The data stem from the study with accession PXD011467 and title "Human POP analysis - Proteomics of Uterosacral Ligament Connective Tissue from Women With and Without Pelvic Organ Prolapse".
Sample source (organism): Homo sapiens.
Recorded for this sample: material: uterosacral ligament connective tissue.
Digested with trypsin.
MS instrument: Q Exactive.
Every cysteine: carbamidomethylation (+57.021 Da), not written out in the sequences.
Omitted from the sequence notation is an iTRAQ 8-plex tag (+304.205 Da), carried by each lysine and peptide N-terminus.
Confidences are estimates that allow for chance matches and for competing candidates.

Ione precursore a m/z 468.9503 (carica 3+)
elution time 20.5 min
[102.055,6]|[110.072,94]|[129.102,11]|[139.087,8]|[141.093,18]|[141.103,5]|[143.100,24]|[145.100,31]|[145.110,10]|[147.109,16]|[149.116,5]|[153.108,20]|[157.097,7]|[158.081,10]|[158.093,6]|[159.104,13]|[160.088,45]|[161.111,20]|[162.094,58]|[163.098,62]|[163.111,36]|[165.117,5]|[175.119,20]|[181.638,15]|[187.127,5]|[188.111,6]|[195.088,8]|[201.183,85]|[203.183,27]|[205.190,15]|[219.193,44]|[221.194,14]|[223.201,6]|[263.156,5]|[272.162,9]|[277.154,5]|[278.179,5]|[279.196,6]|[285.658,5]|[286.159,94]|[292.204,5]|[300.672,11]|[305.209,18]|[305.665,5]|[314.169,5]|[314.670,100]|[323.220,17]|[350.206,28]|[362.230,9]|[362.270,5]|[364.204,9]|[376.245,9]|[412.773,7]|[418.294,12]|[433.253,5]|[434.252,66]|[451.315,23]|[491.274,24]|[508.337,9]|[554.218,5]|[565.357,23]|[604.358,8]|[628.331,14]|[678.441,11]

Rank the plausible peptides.
1. EHGVLGGK (prob. 0.99)

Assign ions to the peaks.
b3++ at 314.67, b2++ at 286.16, H immonium at 110.07, b1 at 434.25, y3 at 565.36, y1 at 451.32, intact tag at 305.21, b3 at 628.33, y4 at 678.44, y2 at 508.34, b4++ at 364.20, E immonium at 102.06, b3-H2O++ at 305.67, b2-H2O++ at 277.15

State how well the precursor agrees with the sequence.
A theoretical m/z of 468.9522 puts the error at -3.9 ppm.